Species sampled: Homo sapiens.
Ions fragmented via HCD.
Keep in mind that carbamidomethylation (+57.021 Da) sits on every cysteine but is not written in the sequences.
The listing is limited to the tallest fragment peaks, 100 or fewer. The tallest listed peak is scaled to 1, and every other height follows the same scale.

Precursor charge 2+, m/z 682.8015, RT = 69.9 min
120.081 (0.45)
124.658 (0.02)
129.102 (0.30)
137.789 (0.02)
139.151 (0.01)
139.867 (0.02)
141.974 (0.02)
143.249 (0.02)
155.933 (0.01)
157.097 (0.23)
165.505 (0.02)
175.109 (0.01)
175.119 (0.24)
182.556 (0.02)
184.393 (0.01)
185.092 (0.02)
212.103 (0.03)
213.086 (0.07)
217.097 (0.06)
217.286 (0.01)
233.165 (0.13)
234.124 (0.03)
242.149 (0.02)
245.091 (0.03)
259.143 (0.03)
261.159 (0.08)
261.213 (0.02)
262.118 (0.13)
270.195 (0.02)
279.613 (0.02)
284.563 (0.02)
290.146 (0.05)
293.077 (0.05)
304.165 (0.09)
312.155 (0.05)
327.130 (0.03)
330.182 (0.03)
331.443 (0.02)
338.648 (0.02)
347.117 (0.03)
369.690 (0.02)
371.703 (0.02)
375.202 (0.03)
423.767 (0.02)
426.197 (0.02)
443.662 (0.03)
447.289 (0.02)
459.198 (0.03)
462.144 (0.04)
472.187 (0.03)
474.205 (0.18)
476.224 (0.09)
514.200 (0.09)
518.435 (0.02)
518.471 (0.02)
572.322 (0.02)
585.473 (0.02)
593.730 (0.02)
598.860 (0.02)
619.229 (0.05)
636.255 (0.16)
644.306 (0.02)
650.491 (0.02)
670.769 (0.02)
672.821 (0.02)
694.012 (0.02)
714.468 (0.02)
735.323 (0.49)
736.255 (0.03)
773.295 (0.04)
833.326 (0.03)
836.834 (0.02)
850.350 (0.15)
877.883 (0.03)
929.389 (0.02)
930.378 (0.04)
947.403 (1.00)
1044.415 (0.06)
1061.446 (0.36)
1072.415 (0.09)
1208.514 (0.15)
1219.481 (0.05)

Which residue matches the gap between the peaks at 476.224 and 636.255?
Taking the difference yields 160.031, in agreement with cysteine (C) with carbamidomethylation, residue mass 160.031.

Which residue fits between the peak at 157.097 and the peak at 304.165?
Observed 147.068, residue mass 147.068, matched to phenylalanine (F).

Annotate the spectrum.
175.119 y1, 290.146 y2, 476.224 y3, 636.255 y4, 735.323 y5, 850.350 y6, 947.403 y7, 474.205 y7++, 1061.446 y8, 1208.514 y9, 157.097 b1, 304.165 b2, 459.198 y3-NH3, 619.229 y4-NH3, 833.326 y6-NH3, 929.389 y7-H2O, 930.378 y7-NH3, 1044.415 y8-NH3, 129.102 a1, 185.092 internal PD-CO, 212.103 internal NP, 213.086 internal PD, 234.124 internal FN-CO, 262.118 internal FN, 312.155 internal PDV, 327.130 internal NPD, 347.117 internal CW, 426.197 internal NPDV, 462.144 internal CWD, 472.187 internal PDVC, 773.295 internal PDVCWD, 120.081 Imm-F

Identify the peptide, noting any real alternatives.
(+43.01)-LFNPDVCWDR
Match confidence: fairly confident